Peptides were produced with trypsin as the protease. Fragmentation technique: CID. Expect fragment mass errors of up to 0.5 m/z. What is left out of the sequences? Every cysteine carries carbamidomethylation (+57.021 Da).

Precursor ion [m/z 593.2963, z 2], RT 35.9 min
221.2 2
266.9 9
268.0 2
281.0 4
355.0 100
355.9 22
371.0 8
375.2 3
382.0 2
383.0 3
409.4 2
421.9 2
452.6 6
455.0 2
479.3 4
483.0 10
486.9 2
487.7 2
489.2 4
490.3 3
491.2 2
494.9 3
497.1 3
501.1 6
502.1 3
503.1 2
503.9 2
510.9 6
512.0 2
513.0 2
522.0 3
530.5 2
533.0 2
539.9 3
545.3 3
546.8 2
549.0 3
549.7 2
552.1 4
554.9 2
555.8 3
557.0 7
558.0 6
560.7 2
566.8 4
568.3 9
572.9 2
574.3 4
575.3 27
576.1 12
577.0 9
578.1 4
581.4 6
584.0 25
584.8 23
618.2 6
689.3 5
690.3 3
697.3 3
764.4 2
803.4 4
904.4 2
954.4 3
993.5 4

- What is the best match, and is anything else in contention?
  #1 (pyro)-QAVTNAENTVR (99%)

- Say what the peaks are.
  355.0 (a(4)); 375.2 (y(3)); 479.3 (b(5)-H2O); 489.2 (y(4)); 497.1 (b(5)); 568.3 (b(6)); 584.0 (precursor-H2O++); 618.2 (y(5)); 689.3 (y(6)); 690.3 (y(6) 13C); 697.3 (b(7)); 803.4 (y(7)); 993.5 (b(10)-H2O)

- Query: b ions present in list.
  b5, b6 and b7.

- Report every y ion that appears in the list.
  y3, y4, y5, y6 and y7.

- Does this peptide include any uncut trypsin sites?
  No site was missed.

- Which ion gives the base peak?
  m/z 355.0 is identified as a(4), representing the first 4 residues (QAVT), charge 1+, minus CO.